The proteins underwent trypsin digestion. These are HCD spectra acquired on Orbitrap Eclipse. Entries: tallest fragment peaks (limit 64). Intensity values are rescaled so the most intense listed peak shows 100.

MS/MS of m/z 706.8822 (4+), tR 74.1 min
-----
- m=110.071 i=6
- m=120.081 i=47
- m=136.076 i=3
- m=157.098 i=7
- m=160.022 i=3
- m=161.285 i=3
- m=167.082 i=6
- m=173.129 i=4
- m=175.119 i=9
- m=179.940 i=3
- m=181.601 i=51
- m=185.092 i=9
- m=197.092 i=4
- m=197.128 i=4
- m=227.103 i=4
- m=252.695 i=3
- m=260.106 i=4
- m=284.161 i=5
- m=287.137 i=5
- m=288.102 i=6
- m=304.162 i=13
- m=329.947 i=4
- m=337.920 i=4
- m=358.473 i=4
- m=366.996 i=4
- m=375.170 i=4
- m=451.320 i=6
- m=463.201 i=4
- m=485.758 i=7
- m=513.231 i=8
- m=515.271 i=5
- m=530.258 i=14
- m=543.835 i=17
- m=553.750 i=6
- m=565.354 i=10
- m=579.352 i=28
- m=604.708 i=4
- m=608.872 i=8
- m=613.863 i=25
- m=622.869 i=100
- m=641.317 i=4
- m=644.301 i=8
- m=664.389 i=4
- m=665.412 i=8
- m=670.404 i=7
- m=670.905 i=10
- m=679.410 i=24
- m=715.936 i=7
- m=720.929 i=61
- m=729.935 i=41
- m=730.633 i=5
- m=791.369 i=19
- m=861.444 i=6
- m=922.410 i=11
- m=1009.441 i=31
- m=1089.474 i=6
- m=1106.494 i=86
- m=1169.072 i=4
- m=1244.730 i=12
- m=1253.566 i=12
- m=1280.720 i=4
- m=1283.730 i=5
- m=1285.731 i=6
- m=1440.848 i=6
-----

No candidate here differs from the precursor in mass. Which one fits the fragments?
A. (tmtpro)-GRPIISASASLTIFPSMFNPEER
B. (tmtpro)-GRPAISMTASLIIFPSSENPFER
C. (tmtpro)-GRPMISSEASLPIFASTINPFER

Answer: A ((tmtpro)-GRPIISASASLTIFPSMFNPEER).

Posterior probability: 99%
Peak annotations: 175.119 = y(1), 304.162 = y(2), 530.258 = y(4), 644.301 = y(5), 791.369 = y(6), 922.410 = y(7), 1009.441 = y(8), 1106.494 = y(9), 553.750 = y(9)^2+, 1253.566 = y(10), 543.835 = b(8)^2+, 579.352 = b(9)^2+, 1244.730 = b(10), 622.869 = b(10)^2+, 679.410 = b(11)^2+, 729.935 = b(12)^2+, 287.137 = y(2)-NH3, 513.231 = y(4)-NH3, 1089.474 = y(9)-NH3, 613.863 = b(10)-H2O^2+, 670.404 = b(11)-H2O^2+, 1440.848 = b(12)-H2O, 720.929 = b(12)-H2O^2+, 157.098 = internal-PS-CO, 167.082 = internal-PS-H2O, 185.092 = internal-PS, 227.103 = internal-PE, 463.201 = internal-FPSM, 120.081 = immonium F, 670.905 = b(11)-H2O^2+ isotope